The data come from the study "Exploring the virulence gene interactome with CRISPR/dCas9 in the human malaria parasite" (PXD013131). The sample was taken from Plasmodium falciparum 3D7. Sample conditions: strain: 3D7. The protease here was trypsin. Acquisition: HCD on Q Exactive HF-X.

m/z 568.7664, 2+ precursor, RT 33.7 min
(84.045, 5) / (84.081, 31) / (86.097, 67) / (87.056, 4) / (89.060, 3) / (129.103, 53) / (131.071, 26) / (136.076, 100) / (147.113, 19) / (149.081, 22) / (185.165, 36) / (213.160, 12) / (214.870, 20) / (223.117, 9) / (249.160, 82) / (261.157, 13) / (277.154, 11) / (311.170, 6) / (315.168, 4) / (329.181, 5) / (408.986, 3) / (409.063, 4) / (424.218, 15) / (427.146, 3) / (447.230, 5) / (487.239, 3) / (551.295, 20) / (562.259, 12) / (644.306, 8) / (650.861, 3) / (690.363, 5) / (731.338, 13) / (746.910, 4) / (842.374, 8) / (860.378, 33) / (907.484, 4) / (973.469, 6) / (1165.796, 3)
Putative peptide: YIESGYYGGK [almost certain]
Modifications: none
Formula: C53H73N11O17
Mass error: -0.3 ppm
Share of listed intensity explained: 69%
Bonds covered: 7 of 9
Taxon: Plasmodium falciparum
Residues whose order the peaks leave open: G5-Y6
Ion assignments:
mz,ion
147.113,y(1)+
261.157,y(3)+
424.218,y(4)+
644.306,y(6)+
731.338,y(7)+
860.378,y(8)+
973.469,y(9)+
487.239,y(9)++
277.154,b(2)+
129.103,y(1)-H2O+
842.374,y(8)-H2O+
249.160,a(2)+
84.045,imm(E-H2O)
84.081,imm(K-NH3)
86.097,imm(L/I)
136.076,imm(Y)